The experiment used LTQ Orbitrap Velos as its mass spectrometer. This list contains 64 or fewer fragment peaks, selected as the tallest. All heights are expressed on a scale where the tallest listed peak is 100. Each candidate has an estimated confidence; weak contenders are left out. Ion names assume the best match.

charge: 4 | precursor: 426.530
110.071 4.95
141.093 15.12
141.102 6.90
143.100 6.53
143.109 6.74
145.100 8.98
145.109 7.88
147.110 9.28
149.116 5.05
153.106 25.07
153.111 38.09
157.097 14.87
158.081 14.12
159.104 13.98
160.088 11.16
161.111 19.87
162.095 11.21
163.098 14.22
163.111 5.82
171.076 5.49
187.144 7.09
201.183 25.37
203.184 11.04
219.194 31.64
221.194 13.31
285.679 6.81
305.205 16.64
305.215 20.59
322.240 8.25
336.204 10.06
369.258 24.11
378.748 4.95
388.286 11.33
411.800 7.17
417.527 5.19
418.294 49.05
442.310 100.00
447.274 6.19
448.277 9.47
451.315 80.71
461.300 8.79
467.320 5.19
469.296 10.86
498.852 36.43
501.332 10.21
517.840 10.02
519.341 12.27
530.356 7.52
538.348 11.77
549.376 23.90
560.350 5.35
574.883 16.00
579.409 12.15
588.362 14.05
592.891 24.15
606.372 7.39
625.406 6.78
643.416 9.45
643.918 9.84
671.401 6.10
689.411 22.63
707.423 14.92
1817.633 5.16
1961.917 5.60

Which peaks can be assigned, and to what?
305.22 is cleaved tag | 418.29 is b1 | 442.31 is y2(2+) | 451.32 is y1 | 498.85 is y3(2+) | 501.33 is b2-18 | 519.34 is b2 | 549.38 is y4(2+) | 588.36 is b3-18 | 592.89 is y5(2+) | 606.37 is b3 | 643.42 is y6(2+) | 643.92 is y6(2+) 13C | 689.41 is b4-18 | 707.42 is b4

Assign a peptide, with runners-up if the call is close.
1) [iTRAQ8plex]-LTSTLK[iTRAQ8plex]K[iTRAQ8plex] | almost certain, 99%